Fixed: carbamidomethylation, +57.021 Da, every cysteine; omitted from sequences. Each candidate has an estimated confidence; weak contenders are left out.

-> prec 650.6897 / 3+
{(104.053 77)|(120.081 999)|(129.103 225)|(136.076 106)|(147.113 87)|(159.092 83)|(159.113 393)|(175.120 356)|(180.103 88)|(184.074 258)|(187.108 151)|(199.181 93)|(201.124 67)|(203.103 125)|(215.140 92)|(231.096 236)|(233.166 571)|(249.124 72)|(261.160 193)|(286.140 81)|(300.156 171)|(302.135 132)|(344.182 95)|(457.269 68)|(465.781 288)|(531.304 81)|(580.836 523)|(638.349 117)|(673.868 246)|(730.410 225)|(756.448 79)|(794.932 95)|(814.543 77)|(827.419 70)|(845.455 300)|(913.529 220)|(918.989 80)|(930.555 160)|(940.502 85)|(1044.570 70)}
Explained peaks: 104.053: imm M, 120.081: imm F, 175.120: y1, 203.103: int(TE-CO), 231.096: int(TE), 233.166: a2, 249.124: int(FT), 261.160: b2, 286.140: int(ADV), 300.156: int(LAD), 344.182: int(TEL), 457.269: y7-NH3 2+, 465.781: y7 2+, 531.304: y8 2+, 580.836: y9 2+, 638.349: y10 2+, 673.868: y11 2+, 730.410: y12 2+, 756.448: int(PFEILR), 794.932: y13 2+, 845.455: y14 2+, 913.529: y7-NH3, 918.989: y15 2+, 930.555: y7, 1044.570: y8-NH3
Putative peptide: IFTELADVMPFEILRR (firm)
PTMs: none | Molecular formula: C90H144N22O24S | Precursor mass error: +1.4 ppm | Matched intensity: 73% | Bonds covered: 10 of 15 | From protein: Pre-mRNA-splicing factor (NCU07866, Q7SBU3) | Species: Neurospora crassa | Measured neutral mass: 1949.047 Da

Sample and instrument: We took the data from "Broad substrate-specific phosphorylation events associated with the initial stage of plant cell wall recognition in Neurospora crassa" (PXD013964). The sample is from Neurospora crassa. Experimental condition: strain: FGSC 2489; genotype: wild type; medium: Vogel's salts, pre-grown on 2% sucrose; treatment: D-xylose; dose: 2 mM; time: 2 minute. The protease used was trypsin. Note that the instrument was Q Exactive.